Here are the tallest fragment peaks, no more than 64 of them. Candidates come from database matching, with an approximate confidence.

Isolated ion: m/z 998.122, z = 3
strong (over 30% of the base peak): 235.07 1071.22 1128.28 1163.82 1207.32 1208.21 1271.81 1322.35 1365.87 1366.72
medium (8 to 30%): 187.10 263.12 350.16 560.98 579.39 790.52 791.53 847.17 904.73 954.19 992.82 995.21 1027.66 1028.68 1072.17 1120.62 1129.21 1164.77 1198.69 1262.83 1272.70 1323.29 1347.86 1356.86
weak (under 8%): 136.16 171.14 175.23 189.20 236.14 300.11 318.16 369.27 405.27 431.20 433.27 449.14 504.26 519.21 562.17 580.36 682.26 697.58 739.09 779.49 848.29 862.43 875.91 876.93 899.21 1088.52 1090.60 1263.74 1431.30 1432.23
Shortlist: {"MMSTESANSFTLIGEASDGGTMENLSRR": "99%"}
Mods: none; Molecular formula: C120H198N36O47S3; Share of listed intensity explained: 56%; Source protein: Beclin-1 (Becn1, O88597); Location: 86-113; Observed mass: 2991.344 Da
Fragment annotation: y23^2 1207.32 | y26^2 1365.87 | y21^2 1128.28 | y24^2 1271.81 | y22^2 1163.82 | y20^2 1071.22 | a2 235.07 | y25^2 1322.35 | y15^2 790.52 | y19^2 1027.66 | b2 263.12 | y18^2 954.19 | y16^2 847.17 | y10 1120.62 | y10^2 560.98 | y24-H2O^2 1262.83 | y26-H2O^2 1356.86 | b3 350.16 | b4-H2O 433.27 | y13^2 697.58 | y27^2 1431.30 | y1 175.23

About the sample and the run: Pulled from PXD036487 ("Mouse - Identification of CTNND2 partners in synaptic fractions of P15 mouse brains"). The sample comes from Mus musculus. Experimental condition: strain: Swiss; material: brain synaptic membrane fraction; time: postnatal day 15. Protein digestion was performed with trypsin. Acquired on Orbitrap Fusion with HCD. Fragment masses are of low resolution, good to about 0.5 m/z.